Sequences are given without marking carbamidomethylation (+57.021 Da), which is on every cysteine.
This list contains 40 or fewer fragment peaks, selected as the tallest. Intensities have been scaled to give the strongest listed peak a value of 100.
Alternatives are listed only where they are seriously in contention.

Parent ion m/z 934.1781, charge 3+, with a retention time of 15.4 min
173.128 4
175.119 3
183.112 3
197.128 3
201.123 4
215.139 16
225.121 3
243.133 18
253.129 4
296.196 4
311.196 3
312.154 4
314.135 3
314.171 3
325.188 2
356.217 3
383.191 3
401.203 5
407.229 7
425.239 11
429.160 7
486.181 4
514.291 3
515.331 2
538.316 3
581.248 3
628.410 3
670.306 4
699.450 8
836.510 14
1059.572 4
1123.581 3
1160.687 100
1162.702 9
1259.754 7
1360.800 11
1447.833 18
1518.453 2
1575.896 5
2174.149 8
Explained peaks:
- 175.119: y1 +R
- 515.331: y4 +NIL
- 628.410: y5 +L
- 699.450: y6 +A
- 836.510: y7 +H
- 1160.687: y10 +PQV
- 1259.754: y11 +V
- 1360.800: y12 +T
- 1447.833: y13 +S
- 1575.896: y14 +Q
- 2174.149: y20
- 243.133: b2 +EL
- 356.217: b3 +I
- 225.121: b2-H2O
- 425.239: b4-H2O
- 538.316: b5-H2O
- 215.139: a2
- 173.128: int IS-CO
- 183.112: int IS-H2O
- 197.128: int VP
- 201.123: int IS
- 314.135: int PTD
- 325.188: int VPQ
- 429.160: int PTDD
- 670.306: int PTDDIQ
Shortlist:
* ELISLAGPTDDIQSTVPQVHALNILR (confident)
Elemental formula: C123H206N34O40
Mass error: -0.2 ppm

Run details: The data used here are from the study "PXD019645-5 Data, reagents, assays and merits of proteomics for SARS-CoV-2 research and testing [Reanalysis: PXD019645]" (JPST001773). For digestion, trypsin was used. Note that the instrument was Orbitrap Fusion Lumos.